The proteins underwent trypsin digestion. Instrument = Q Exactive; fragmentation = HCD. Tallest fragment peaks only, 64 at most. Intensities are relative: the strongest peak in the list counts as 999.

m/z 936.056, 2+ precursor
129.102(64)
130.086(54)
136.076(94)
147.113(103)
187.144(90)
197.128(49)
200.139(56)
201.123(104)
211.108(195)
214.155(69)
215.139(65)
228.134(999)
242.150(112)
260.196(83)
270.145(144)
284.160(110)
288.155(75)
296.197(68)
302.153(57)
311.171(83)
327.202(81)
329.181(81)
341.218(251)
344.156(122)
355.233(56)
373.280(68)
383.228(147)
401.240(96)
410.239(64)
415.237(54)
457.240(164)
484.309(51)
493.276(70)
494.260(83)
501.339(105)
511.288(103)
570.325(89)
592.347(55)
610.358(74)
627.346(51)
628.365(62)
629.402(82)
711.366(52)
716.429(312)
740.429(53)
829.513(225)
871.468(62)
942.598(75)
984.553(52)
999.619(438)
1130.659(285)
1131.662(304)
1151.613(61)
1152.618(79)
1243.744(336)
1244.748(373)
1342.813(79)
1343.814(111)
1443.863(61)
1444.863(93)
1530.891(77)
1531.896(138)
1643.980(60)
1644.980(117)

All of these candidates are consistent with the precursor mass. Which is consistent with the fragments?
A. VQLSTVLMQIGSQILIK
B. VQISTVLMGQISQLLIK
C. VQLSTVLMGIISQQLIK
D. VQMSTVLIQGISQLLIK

Choice C (VQLSTVLMGIISQQLIK).

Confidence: 99%
What each peak is:
b2+: 228.134
y9+: 999.619
y11+ iso1: 1244.748
y11+: 1243.744
y6+: 716.429
y10+ iso1: 1131.662
y10+: 1130.659
b3+: 341.218
y7+: 829.513
b2-NH3+: 211.108
int(ISQQ): 457.240
int(STV-H2O): 270.145
y14+ iso1: 1531.896
int(SQQ): 344.156
y15+ iso1: 1644.980
int(QL): 242.150
y12+ iso1: 1343.814
y4+: 501.339
int(LS): 201.123
y1+: 147.113
b5-H2O+: 511.288
int(LSTV): 401.240
y13+ iso1: 1444.863
int(QLS-H2O): 311.171
y2+: 260.196
y5+: 629.402
int(QLS): 329.181
y12+: 1342.813
y14+: 1530.891
int(STV): 288.155
y8+: 942.598
b6-H2O+: 610.358
int(QL-CO): 214.155
y3+: 373.280
y1-H2O+: 129.102
b4-H2O+: 410.239
b6+: 628.365
y13+: 1443.863
y15+: 1643.980
int(LMG): 302.153
int(QLI): 355.233
a2+: 200.139
y1-NH3+: 130.086
int(LMGI): 415.237
y4-NH3+: 484.309